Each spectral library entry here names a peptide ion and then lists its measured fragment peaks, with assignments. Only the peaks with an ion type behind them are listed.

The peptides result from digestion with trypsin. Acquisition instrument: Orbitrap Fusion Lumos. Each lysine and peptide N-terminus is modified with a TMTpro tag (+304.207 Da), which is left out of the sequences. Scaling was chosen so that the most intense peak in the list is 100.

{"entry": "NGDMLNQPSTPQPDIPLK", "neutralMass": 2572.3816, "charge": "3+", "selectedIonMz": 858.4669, "mz_values": [198.123,213.087,226.117,243.107,326.171,331.233,419.258,438.199,451.321,564.405,591.307,661.458,722.345,774.541,835.427,889.575,949.474,986.620,1049.537,1060.501,1077.530,1211.737,1261.615,1362.650], "intensity_values": [4.6,16.6,22.8,4.8,10.3,6.3,4.6,4.7,37.0,8.3,19.8,100.0,35.5,10.1,27.0,4.2,22.7,33.4,5.0,3.6,36.8,6.7,3.9,4.2], "ann": ["internal-QP-CO","internal-PD","internal-QP","internal-NQ","internal-PDI","y3²⁺","b1","internal-PQPD","y1","y2","b3","y3","b4","y4","b5","y5","b6","y6","a7","b7-NH3","b7","y8","b9","b10"]}
Assignment confidence: firm, 99%

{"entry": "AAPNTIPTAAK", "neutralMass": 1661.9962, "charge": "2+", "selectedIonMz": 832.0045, "mz_values": [295.141,305.213,313.150,348.256,376.251,384.189,419.293,426.234,447.288,451.319,522.357,593.393,635.374,658.384,694.443,731.436,741.420,759.430,773.483,791.493,822.998,823.492,844.520,854.503,872.514,904.577,1005.625,1070.616,1119.669,1212.688,1216.721,1287.758], "intensity_values": [2.0,5.0,4.7,5.2,31.4,1.4,5.6,2.2,46.0,15.7,10.6,9.5,2.2,6.4,3.4,4.2,4.5,21.7,4.1,100.0,2.8,4.6,11.3,9.0,36.5,6.6,3.0,2.4,1.7,1.9,16.4,4.5], "ann": ["internal-PNT-H2O","tag ion","internal-PNT","a1","b1","internal-APNT","a2","internal-PNTI","b2","y1","y2","y3","y10-H2O²⁺","b4","y4","a5","b5-H2O","b5","y5-H2O","y5","prec-H2O²⁺","prec-NH3²⁺","a6","b6-H2O","b6","y6","y7","b8","y8","b10","y9","y10"]}
Assignment confidence: firm, 99%

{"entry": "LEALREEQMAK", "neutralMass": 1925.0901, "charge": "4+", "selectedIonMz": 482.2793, "mz_values": [261.681,305.213,390.302,418.299,444.286,451.319,522.357,547.339,573.327,618.378,628.846,637.356,702.877,731.465], "intensity_values": [3.6,14.2,2.7,15.9,4.4,98.8,52.7,13.3,70.6,7.9,7.3,100.0,15.1,3.1], "ann": ["y2²⁺","tag ion","a1","b1","b5²⁺","y1","y2","b2","b7²⁺","b3","b8-NH3²⁺","b8²⁺","b9²⁺","b4"]}
Assignment confidence: firm, 99%

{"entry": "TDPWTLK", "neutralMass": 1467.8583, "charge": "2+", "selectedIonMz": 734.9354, "mz_values": [305.214,385.187,406.261,451.319,521.289,564.404,665.451,725.929,776.424,804.420,851.536,887.455,905.470,930.571,948.583,1018.554,1063.611], "intensity_values": [12.1,4.2,12.4,35.4,100.0,17.2,22.3,5.8,8.2,8.5,3.5,7.5,7.3,5.5,68.9,8.6,7.8], "ann": ["tag ion","internal-PWT","b1","y1","b2","y2","y3","prec-H2O²⁺","a4","b4","y4","b5-H2O","b5","y5-H2O","y5","b6","y6"]}
Assignment confidence: firm, 99%

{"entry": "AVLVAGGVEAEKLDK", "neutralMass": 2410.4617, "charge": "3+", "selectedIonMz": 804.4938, "mz_values": [305.214,348.257,376.251,447.326,451.320,475.320,556.370,566.347,588.404,620.891,656.409,679.430,687.472,758.508,798.492,798.826,798.977,827.489,863.004,863.506,867.025,867.528,872.552,912.540,913.040,923.569,969.080,969.585,971.622,981.081,981.583,1240.776,1300.737,1311.814,1440.847,1653.965,1725.007,1726.006], "intensity_values": [34.8,15.3,92.4,13.0,73.8,91.9,15.7,30.9,100.0,15.9,22.0,37.2,86.7,45.9,9.7,17.6,14.7,19.3,25.9,31.6,19.1,22.8,22.0,20.2,29.9,11.8,15.4,22.5,14.1,28.2,46.9,9.4,11.0,12.1,11.7,16.8,18.5,21.7], "ann": ["tag ion","a1","b1","a2","y1","b2","y4²⁺","y2","b3","y5²⁺","y6²⁺","y3","b4","b5","prec-H2O³⁺","prec-NH3³⁺","y9²⁺","y10²⁺","y11²⁺","y11²⁺ isotope","b12²⁺","b12²⁺ isotope","b7","y12²⁺","y12²⁺ isotope","b13²⁺","y13²⁺","y13²⁺ isotope","b8","b14²⁺","b14²⁺ isotope","y5","b11","y6","y7","y10","y11","y11 isotope"]}
Assignment confidence: firm, 99%